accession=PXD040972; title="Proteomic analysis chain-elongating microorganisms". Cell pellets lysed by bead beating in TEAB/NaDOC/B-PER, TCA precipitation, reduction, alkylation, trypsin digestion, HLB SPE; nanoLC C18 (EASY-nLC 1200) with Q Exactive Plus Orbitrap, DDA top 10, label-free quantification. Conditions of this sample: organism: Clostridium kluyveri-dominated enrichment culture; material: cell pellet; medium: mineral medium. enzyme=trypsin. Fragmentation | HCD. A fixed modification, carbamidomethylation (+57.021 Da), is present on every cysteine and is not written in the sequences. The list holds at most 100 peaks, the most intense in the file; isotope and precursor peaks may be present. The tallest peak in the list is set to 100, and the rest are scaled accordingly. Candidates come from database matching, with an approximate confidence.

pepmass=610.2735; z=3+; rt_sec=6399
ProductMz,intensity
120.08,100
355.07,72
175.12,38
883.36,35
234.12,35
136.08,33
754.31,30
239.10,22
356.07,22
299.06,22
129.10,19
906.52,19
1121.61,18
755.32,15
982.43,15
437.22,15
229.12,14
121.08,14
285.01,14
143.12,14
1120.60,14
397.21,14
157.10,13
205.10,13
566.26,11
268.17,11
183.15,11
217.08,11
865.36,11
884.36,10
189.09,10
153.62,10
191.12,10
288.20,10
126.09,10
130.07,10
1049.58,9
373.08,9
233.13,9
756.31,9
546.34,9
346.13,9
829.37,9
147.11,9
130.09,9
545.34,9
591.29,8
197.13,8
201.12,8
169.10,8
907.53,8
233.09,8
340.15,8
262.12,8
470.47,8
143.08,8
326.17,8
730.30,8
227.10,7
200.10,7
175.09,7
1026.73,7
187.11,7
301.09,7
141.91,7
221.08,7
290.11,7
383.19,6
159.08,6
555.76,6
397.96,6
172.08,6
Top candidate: TMGTELDVVEGMEFDR
Estimated probability: 99%
Could also be: none in contention
Intensity explained: 35%
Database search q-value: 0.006
Residues whose order the peaks leave open: T1-M2, T4-V8, G11-M12, F14-D15
Explained peaks: 175.12 = y1; 437.22 = y3; 566.26 = y4; 754.31 = y6; 883.36 = y7; 982.43 = y8; 233.09 = b2; 290.11 = b3; 340.15 = y5-H2O^2; 865.36 = y7-H2O; 730.30 = b7-H2O; 829.37 = b8-H2O; 205.10 = a2; 262.12 = a3; 120.08 = immonium F; 121.08 = immonium F 13C; 755.32 = y6 13C; 884.36 = y7 13C